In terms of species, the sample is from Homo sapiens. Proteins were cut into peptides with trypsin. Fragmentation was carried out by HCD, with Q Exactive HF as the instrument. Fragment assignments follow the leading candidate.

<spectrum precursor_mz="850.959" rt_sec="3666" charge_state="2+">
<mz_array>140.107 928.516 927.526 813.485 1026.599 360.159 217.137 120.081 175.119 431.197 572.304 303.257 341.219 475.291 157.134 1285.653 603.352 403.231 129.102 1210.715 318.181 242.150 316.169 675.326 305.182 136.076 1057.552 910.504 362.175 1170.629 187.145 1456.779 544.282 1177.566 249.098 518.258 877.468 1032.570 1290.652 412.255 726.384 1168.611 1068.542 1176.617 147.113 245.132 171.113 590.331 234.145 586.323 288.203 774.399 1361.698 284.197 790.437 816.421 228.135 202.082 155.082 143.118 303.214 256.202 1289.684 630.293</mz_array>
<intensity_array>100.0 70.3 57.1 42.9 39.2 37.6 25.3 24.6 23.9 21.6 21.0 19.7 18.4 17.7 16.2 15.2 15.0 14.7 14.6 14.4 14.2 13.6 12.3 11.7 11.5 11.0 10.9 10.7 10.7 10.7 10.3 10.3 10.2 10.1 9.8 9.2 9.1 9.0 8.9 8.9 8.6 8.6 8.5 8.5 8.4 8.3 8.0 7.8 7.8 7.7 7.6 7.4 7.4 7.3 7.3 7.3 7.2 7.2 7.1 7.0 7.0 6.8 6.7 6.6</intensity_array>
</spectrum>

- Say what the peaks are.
  y1-H2O 129.102
y1 147.113
a2 217.137
y2 234.145
internal-GLA 242.150
b2 245.132
y3 305.182
b3 360.159
internal-IQGL 412.255
internal-DMK[Propionyl] 431.197
y5 475.291
internal-LDMK[Propionyl] 544.282
y6-NH3 586.323
y6 603.352
b5 675.326
b6 774.399
y8 813.485
y9-NH3 910.504
y9 927.526
y10 1026.599
y11 1210.715
y13 1456.779

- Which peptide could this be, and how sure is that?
  * MLDMK[Propionyl]VNPIQGLASK	fairly high

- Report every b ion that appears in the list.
  b2, b3, b5 and b6.

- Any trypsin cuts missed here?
  None were missed.